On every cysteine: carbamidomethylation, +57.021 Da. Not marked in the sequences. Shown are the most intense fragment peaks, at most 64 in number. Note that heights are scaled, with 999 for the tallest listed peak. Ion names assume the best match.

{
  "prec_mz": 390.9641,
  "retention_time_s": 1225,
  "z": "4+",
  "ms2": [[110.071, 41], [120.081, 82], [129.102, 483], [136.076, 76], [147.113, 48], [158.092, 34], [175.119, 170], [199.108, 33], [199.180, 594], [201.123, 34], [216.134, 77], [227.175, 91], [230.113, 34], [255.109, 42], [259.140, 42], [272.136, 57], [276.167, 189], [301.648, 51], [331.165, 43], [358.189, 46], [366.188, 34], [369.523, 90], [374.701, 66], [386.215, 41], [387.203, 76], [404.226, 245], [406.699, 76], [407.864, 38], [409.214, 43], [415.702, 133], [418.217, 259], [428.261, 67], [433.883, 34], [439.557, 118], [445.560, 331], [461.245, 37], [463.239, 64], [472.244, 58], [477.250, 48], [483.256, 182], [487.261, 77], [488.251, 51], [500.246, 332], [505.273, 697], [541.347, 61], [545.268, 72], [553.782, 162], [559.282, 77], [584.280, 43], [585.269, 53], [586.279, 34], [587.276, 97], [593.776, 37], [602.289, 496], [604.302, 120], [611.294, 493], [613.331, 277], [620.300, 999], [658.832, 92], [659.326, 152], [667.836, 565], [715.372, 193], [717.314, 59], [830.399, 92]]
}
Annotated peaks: 175.119 y1 +R, 276.167 y2 +T, 404.226 y3 +Q, 505.273 y4 +T, 620.300 y5 +D, 374.701 y6++ +K, 418.217 y7++ +S, 553.782 y9++ +RD, 369.523 y9+++, 611.294 y10++ +D, 407.864 y10+++, 667.836 y11++ +L, 445.560 y11+++, 483.256 y12+++ +L, 227.175 b2 +LL, 158.092 y1-NH3, 259.140 y2-NH3, 386.215 y3-H2O, 387.203 y3-NH3, 487.261 y4-H2O, 488.251 y4-NH3, 602.289 y5-H2O, 301.648 y5-H2O++, 366.188 y6-NH3++, 409.214 y7-H2O++, 545.268 y9-NH3++, 658.832 y11-H2O++, 659.326 y11-NH3++, 715.372 y12-H2O++, 199.180 a2, 216.134 internal-SK, 230.113 internal-TQ, 272.136 internal-DR, 500.246 internal-LDRD
Peptide: LLLDRDSKDTQTR (99%)
Modifications: none
Neutral mass: 1559.827 Da
Order not shown by the fragments: R5-D6

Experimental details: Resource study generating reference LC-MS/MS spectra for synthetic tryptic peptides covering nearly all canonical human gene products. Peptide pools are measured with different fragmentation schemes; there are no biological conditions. Recorded for this sample: run type: standard. Ions fragmented via HCD. These are synthetic peptides, not a digest.